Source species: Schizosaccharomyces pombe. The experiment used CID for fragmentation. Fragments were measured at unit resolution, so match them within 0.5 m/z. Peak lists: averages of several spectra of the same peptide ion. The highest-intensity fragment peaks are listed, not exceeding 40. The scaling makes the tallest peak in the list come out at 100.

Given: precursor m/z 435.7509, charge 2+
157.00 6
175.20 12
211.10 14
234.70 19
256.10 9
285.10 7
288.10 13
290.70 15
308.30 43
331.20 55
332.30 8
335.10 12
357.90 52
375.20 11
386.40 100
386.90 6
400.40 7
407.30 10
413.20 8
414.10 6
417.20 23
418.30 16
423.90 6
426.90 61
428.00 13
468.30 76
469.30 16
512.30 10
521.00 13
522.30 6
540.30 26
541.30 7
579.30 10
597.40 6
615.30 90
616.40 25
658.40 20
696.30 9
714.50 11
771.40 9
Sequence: VGVFHGVR, 99%
Mods: none | Monoisotopic mass: 869.4872 Da | Intensity explained: 75% | Order not shown by the fragments: none
Peaks accounted for: y7^2+ (386.40), y5 (615.30), y4 (468.30), prec-18^2+ (426.90), y3 (331.20), y6^2+ (357.90), y5^2+ (308.30), b5 (540.30), y5 iso1 (616.40), y4^2+ (234.70), y4 iso1 (469.30), y1 (175.20), y6 (714.50), b6-18 (579.30), a5 (512.30), b7 (696.30), b3 (256.10), y7 (771.40), b5 iso1 (541.30), b5-18 (522.30), b6 (597.40)